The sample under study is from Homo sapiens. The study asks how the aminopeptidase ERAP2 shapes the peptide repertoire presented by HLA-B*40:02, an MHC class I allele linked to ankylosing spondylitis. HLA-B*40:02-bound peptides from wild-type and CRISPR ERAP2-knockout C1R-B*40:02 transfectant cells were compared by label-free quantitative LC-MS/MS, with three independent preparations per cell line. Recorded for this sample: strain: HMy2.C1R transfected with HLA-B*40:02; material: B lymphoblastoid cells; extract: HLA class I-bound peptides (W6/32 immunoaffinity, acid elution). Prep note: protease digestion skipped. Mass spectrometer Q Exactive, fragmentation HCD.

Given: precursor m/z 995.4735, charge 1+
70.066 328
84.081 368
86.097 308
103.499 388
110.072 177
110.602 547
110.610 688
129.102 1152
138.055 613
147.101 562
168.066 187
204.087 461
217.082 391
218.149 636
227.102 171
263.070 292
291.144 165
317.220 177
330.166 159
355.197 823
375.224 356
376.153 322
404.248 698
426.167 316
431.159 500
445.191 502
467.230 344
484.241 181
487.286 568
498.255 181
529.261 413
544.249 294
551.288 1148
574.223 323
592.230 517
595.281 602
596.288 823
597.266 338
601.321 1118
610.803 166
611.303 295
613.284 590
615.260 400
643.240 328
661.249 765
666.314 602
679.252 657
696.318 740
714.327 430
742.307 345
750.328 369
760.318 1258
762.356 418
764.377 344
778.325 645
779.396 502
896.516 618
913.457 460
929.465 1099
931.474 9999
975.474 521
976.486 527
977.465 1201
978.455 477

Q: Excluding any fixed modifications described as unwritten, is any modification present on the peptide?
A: Affirmative: oxidation on M5.

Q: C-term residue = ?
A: Alanine (A).

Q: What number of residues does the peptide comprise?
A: 9 amino acid residues.

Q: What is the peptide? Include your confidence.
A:
1) SEIDM[Oxidation]SVKA [99%]

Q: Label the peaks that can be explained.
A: imm. K-NH3 (84.081), imm. L/I (86.097), b2 (217.082), y2 (218.149), y3 (317.220), b3 (330.166), internal IDM[Oxidation] (376.153), y4 (404.248), b4 (445.191), y5-CH4SO (487.286), y5 (551.288), b5-H2O (574.223), b5 (592.230), b6-CH4SO (615.260), b6-H2O (661.249), y6 (666.314), b6 (679.252), b7-CH4SO (714.327), a7 (750.328), b7-H2O (760.318), y7-NH3 (762.356), b7 (778.325), y7 (779.396), precursor-CH4SO (931.474), precursor-H2O (977.465), precursor-NH3 (978.455)

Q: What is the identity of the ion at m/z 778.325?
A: The signal at m/z 778.325 is annotated b7: the first 7 residues (SEIDMSV), charge 1+.

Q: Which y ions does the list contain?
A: y2, y3, y4, y5, y6 and y7.